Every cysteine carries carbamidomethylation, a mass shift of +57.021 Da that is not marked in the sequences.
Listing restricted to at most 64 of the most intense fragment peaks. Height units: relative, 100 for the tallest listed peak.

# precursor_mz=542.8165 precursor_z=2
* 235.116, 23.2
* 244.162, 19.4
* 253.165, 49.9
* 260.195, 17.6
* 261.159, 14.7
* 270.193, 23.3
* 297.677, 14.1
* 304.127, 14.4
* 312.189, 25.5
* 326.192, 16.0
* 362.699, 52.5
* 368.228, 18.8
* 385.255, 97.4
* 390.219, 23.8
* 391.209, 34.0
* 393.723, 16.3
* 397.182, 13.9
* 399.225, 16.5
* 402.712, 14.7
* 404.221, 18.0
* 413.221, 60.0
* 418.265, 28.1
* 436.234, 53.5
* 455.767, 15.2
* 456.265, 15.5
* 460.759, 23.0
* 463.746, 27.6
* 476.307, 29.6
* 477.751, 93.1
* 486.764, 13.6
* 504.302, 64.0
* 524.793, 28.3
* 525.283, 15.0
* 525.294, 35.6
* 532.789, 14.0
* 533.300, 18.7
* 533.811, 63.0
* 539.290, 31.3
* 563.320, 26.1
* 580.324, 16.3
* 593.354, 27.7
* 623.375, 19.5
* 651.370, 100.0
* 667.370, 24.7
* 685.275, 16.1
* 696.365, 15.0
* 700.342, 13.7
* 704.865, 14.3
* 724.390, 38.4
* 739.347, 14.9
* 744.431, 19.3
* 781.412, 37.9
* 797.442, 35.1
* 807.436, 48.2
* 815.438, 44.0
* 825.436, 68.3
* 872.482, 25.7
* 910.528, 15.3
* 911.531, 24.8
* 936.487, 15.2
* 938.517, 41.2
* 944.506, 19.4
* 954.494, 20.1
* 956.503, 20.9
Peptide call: LRPHYGTLK
Reliability: 0.98
Mods: none
Elemental formula: C50H81N15O12
Monoisotopic mass: 1083.6189 Da
Protein: 26S proteasome non-ATPase regulatory subunit 2 homolog A (RPN1A, Q9SIV2)
Measured neutral mass: 1083.618 Da
Peptide ends: one end was not made by the enzyme
Residues the ladder does not order: L1-R2, P3-H4
Fragment annotation:
| m/z | ion |
|---|---|
| 260.195 | y2 |
| 418.265 | y4 |
| 815.438 | y7 |
| 270.193 | b2 |
| 504.302 | b4 |
| 667.370 | b5 |
| 724.390 | b6 |
| 362.699 | b6²⁺ |
| 825.436 | b7 |
| 413.221 | b7²⁺ |
| 938.517 | b8 |
| 563.320 | y5-H2O |
| 797.442 | y7-H2O |
| 399.225 | y7-H2O²⁺ |
| 253.165 | b2-NH3 |
| 807.436 | b7-H2O |
| 404.221 | b7-H2O²⁺ |
| 460.759 | b8-H2O²⁺ |
| 476.307 | a4 |
| 910.528 | a8 |
| 533.811 | p-H2O²⁺ |

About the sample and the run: The sample analysed here came from Arabidopsis thaliana. Recorded for this sample: extract: IgG bead affinity purification, in-gel tryptic digest. Cleaved with trypsin. Analysis was carried out on maXis.